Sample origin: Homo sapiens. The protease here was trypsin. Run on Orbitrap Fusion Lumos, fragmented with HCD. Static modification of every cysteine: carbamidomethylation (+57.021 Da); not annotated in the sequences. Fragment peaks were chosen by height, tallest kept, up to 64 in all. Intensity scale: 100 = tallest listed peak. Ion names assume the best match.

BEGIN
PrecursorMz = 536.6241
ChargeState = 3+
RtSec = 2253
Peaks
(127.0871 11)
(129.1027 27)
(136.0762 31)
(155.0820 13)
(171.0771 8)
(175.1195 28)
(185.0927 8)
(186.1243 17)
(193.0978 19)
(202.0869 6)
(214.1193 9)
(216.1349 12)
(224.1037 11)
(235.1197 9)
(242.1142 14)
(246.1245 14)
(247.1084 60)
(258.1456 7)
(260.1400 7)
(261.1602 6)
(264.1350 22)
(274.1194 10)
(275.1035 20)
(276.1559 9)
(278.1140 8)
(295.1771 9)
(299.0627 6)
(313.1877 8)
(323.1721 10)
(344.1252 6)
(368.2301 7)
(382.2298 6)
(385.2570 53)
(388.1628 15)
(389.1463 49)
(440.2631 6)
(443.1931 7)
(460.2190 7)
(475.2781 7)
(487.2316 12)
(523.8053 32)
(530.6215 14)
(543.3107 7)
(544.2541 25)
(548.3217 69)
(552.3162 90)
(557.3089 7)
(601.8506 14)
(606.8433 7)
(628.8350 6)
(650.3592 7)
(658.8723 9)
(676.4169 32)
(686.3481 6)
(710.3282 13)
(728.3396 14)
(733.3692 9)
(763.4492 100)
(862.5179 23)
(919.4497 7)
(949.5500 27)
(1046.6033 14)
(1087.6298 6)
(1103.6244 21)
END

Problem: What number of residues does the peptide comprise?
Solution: Residue count: 14.

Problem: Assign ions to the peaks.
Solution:
y1 +R: 175.1195
y3 +PL: 385.2570
y4 +Y: 548.3217
y5 +K: 676.4169
y6 +S: 763.4492
y6^2: 382.2298
y7 +V: 862.5179
y8 +S: 949.5500
y8^2: 475.2781
y9 +P: 1046.6033
y9^2: 523.8053
y10 +G: 1103.6244
y10^2: 552.3162
y11^2 +V: 601.8506
y12^2 +N: 658.8723
y3-NH3: 368.2301
y10-H2O^2: 543.3107
y12-NH3^2: 650.3592
b2-H2O: 274.1194
b2-NH3: 275.1035
b3-H2O: 388.1628
b3-NH3: 389.1463
b4-H2O: 487.2316
b5-H2O: 544.2541
b7-H2O: 728.3396
a2: 264.1350
parent-H2O^3: 530.6215
int(GP-CO): 127.0871
int(GP): 155.0820
int(PS): 185.0927
int(NV-CO): 186.1243
int(NV): 214.1193
int(SK): 216.1349
int(GPS-H2O): 224.1037
int(GPS): 242.1142
int(YN): 278.1140
immonium Y: 136.0762

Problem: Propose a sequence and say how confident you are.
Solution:
  QYNVGPSVSKYPLR | very strong, 99%

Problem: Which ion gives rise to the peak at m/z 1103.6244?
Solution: Peak m/z 1103.6244 -> y10: the last 10 residues (GPSVSKYPLR), charge 1+.

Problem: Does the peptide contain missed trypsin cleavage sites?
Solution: 1 missed, following K10.

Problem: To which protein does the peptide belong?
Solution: Fibronectin (FN1, P02751), residues 1041 to 1054.